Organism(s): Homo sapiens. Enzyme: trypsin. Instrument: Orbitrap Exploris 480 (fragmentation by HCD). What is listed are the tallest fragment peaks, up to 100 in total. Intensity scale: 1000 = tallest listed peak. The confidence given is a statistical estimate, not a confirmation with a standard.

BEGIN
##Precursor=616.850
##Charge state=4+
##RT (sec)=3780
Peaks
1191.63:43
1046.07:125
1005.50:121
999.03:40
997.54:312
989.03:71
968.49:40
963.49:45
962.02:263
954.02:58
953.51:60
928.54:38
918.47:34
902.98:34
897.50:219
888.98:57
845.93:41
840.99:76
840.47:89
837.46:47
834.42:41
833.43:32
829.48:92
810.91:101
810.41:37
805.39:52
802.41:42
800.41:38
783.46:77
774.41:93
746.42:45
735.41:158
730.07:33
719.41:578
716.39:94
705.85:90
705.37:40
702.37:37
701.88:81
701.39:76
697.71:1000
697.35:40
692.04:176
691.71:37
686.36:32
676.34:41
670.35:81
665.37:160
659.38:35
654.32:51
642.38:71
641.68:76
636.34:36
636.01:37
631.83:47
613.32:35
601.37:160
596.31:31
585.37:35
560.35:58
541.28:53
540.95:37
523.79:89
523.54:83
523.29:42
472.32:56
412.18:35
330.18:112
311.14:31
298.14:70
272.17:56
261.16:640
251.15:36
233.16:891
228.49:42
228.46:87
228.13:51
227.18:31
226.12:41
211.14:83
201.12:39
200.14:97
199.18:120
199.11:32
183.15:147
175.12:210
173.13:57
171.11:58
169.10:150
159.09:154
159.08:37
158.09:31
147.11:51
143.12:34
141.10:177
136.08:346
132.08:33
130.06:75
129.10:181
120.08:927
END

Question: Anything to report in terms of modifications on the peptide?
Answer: The answer is no.

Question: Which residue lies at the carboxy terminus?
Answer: R, arginine.

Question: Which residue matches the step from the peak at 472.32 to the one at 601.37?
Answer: Here the gap is 129.05, a match for glutamate (E) with its residue mass of 129.04.

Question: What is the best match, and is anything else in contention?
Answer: FLLPAENNKPQRQVLDEALLR, near certain

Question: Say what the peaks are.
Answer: y1 +R at 175.12, y4 +ALL at 472.32, y5 +E at 601.37, y6 +D at 716.39, y7 +L at 829.48, y8 +V at 928.54, y12^2 at 719.41, y13^2 +K at 783.46, y15^2 +NN at 897.50, y16^2 +E at 962.02, y16^3 at 641.68, y17^2 +A at 997.54, y17^3 at 665.37, y18^2 +P at 1046.07, y18^3 at 697.71, y18^4 at 523.54, y19^3 +L at 735.41, b2 +FL at 261.16, y1-NH3 at 158.09, y15-NH3^2 at 888.98, y16-NH3^2 at 953.51, y17-NH3^2 at 989.03, a2 at 233.16, internal PA-CO at 141.10, internal PA at 169.10, internal LP-CO at 183.15, internal LL-CO at 199.18, internal QV-CO at 200.14, internal LP at 211.14, internal PQ at 226.12, internal LL at 227.18, internal QV at 228.13, internal PAE at 298.14, internal PAEN at 412.18, imm F at 120.08, y18^4+i at 523.79